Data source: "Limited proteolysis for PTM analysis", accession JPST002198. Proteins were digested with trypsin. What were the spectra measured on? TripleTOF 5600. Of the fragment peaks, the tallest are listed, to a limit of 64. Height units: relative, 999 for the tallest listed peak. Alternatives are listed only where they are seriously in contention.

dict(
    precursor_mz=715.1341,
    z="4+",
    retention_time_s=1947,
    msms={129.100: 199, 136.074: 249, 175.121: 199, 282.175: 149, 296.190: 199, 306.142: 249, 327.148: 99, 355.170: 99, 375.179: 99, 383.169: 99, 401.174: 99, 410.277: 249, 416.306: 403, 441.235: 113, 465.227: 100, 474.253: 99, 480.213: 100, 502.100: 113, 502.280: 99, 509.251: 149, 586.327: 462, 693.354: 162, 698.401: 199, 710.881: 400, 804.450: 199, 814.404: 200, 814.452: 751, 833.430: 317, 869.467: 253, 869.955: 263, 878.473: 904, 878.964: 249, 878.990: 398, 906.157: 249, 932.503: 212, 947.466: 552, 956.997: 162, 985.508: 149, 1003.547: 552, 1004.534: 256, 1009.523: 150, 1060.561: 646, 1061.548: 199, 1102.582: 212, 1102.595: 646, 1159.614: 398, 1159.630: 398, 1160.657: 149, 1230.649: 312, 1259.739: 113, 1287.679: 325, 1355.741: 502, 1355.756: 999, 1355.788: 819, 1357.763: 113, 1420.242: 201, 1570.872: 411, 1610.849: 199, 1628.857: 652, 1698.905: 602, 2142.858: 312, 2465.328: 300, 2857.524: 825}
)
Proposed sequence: AAYSSGKPAIGVGAGNTPVVIDETADIKR
Confidence: 99%
Mods: none
Formula: C124H205N35O42
Precursor mass error: +3.2 ppm
Intensity explained: 61%
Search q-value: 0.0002
Source protein: Bifunctional aldehyde-alcohol dehydrogenase AdhE (adhE, P0A9Q8)
Position in protein: 201-229
Taxon: Escherichia coli
Observed mass: 2856.507 Da
Residues the ladder does not order: A1-Y3, G6-A9, I10-G11, N16-T17, P18-V19, D22-D26, I27-K28
Fragment ions:
mz,ion
1355.756,y12
878.473,y17²⁺
2857.524,precursor
814.452,y15²⁺
1060.561,y9
1102.595,b12
1698.905,b19
947.466,y8
1003.547,b11
1570.872,y14
416.306,y3
710.881,precursor-NH3⁴⁺
1159.614,b13
1159.630,y10
1287.679,b15
833.430,b9
1230.649,b14
2465.328,y25
869.955,y17-NH3²⁺
1004.534,b22-H2O²⁺
869.467,y17-H2O²⁺
410.277,int(KPAI)
136.074,immonium Y
306.142,b3
175.121,y1
1610.849,y15-NH3
985.508,b11-H2O
480.213,b5
474.253,y8²⁺